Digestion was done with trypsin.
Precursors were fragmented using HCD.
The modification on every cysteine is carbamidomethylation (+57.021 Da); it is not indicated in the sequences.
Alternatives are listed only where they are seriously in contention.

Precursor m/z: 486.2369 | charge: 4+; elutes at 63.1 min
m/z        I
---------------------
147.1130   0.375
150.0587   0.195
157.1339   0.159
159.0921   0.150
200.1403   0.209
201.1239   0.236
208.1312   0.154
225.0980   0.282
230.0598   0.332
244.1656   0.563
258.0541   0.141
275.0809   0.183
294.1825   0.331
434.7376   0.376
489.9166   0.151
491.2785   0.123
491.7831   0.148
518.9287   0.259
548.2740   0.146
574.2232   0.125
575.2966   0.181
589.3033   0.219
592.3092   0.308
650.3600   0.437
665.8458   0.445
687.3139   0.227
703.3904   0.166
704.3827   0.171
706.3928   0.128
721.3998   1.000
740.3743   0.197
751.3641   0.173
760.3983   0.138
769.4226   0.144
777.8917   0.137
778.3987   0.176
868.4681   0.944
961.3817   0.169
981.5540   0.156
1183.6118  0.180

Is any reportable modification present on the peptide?
Negative.

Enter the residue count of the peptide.
Peptide length = 16 residues.

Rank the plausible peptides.
CNISHFSDIFAAREFK, probability 0.99

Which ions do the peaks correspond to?
721.3998 y6+; 868.4681 y7+; 665.8458 y11++; 650.3600 y5+; 434.7376 y7++; 147.1130 y1+; 294.1825 y2+; 592.3092 y10++; 225.0980 int SH; 518.9287 y13+++; 201.1239 int IS; 275.0809 b2+; 1183.6118 y10+; 778.3987 y13++ iso1; 961.3817 b8+; 703.3904 y6-H2O+; 981.5540 y8+; 489.9166 y12+++; 491.7831 y8++ iso1; 258.0541 b2-NH3+; 777.8917 y13++; 491.2785 y8++

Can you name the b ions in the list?
b2 and b8.

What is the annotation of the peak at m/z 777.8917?
m/z 777.8917 is labelled y13++, which refers to the last 13 residues (SHFSDIFAAREFK), charge 2+.